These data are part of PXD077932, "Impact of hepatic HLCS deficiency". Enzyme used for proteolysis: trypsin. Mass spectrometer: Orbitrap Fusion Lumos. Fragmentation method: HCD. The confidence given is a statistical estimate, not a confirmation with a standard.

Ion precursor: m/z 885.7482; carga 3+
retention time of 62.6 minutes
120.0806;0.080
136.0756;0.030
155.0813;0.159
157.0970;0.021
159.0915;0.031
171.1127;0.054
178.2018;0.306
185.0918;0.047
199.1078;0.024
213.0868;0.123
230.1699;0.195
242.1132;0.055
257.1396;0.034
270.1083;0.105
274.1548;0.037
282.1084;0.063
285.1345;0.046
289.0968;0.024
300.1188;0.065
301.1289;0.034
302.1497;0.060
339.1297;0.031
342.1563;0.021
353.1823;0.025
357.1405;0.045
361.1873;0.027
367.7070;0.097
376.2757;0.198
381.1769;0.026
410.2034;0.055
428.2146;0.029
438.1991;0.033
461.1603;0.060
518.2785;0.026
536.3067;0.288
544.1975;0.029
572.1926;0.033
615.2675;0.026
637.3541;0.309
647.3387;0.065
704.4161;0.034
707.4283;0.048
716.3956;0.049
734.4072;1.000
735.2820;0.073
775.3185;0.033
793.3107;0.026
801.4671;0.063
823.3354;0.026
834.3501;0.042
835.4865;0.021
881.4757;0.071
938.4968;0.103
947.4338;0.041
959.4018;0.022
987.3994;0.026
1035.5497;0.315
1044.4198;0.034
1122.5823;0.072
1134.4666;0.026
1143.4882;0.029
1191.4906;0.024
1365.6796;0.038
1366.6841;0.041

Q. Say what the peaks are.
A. 120.0806 Imm-F; 136.0756 Imm-Y; 155.0813 internal GP; 157.0970 b2; 159.0915 Imm-W; 171.1127 internal PT-CO; 185.0918 internal SP; 199.1078 internal PT; 213.0868 internal PD; 230.1699 cleaved tag; 242.1132 internal SPG; 257.1396 internal HF-CO; 270.1083 internal GPD; 282.1084 internal PDS-H2O; 285.1345 internal HF; 289.0968 internal QC(cam); 300.1188 internal PDS; 301.1289 internal YH; 302.1497 internal PGF; 342.1563 internal HFG; 357.1405 internal GPDS; 367.7070 y4^2; 376.2757 y1; 438.1991 b5-H2O; 461.1603 internal C(cam)YH; 518.2785 y7^2; 536.3067 y2; 637.3541 y3; 716.3956 y4-H2O; 734.4072 y4; 881.4757 y5; 938.4968 y6; 1035.5497 y7; 1122.5823 y8; 1143.4882 b10; 1365.6796 y10; 1366.6841 y10+i

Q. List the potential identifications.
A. VGPDSVQC(cam)YHFGWSPGFPTC(cam)K(tmt) (high)

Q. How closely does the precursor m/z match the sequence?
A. Taking 885.7489 as the calculated m/z, the error equals -0.8 ppm.

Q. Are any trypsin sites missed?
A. No, none.

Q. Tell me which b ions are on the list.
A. b2 and b10.

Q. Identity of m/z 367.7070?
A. m/z 367.7070 represents y4^2, namely the last 4 residues (PTCK), charge 2+.